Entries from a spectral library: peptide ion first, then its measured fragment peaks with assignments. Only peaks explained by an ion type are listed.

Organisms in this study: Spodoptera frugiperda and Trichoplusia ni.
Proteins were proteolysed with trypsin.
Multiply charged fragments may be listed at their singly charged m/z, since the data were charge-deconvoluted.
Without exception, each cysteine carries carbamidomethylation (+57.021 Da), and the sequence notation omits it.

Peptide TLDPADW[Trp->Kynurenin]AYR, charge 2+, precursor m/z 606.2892
BEGIN PEAKS
• 136.076:16 (imm. Y)
• 141.102:7 (int PA-CO)
• 158.093:6 (y1-NH3)
• 169.097:6 (int PA)
• 175.119:23 (y1)
• 185.092:8 (int DP-CO)
• 187.144:100 (a2)
• 213.087:5 (int DP)
• 215.139:23 (b2)
• 229.118:4 (int LD)
• 284.124:7 (int DPA)
• 312.154:5 (b3-H2O)
• 330.165:8 (b3)
• 338.182:15 (y2)
• 409.221:6 (y3)
• 599.294:21 (y4)
• 714.322:15 (y5)
• 785.358:23 (y6)
• 882.410:91 (y7)
• 997.437:17 (y8)
END PEAKS
Confidence: 90%

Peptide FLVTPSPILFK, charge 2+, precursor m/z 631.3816
BEGIN PEAKS
• 120.081:100 (imm. F)
• 129.102:12 (y1-H2O)
• 130.086:9 (y1-NH3)
• 147.113:16 (y1)
• 157.097:3 (int PS-CO)
• 173.128:8 (int VT-CO)
• 183.149:8 (int PI-CO)
• 185.092:6 (int PS)
• 185.165:7 (int LV-CO)
• 201.123:14 (int VT)
• 211.144:9 (int PI)
• 213.159:4 (int LV)
• 233.165:86 (a2)
• 261.160:64 (b2)
• 286.139:4 (int TPS)
• 294.181:9 (y2)
• 298.174:4 (int VTP)
• 314.208:4 (int LVT)
• 324.228:11 (int PIL)
• 360.230:5 (b3)
• 395.229:12 (int PSPI)
• 407.265:11 (y3)
• 508.315:9 (int PSPIL)
• 617.402:24 (y5)
• 655.382:3 (int PSPILF)
• 704.434:7 (y6)
• 801.487:39 (y7)
• 902.535:17 (y8)
• 1001.596:15 (y9)
END PEAKS
Confidence: 99%

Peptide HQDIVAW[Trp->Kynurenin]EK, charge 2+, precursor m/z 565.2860
BEGIN PEAKS
• 110.072:100 (imm. H)
• 129.102:43 (y1-H2O)
• 130.086:30 (y1-NH3)
• 147.113:42 (y1)
• 249.098:14 (b2-NH3)
• 258.145:21 (y2-H2O)
• 266.125:16 (b2)
• 276.154:10 (y2)
• 328.185:7 (int DIV)
• 357.177:8 (int QDI)
• 381.151:13 (b3)
• 449.203:7 (y3-NH3)
• 466.238:9 (a4)
• 494.236:16 (b4)
• 537.267:10 (y4)
• 593.306:15 (b5)
• 636.338:6 (y5)
• 664.343:7 (b6)
• 864.448:6 (y7)
END PEAKS
Confidence: 90%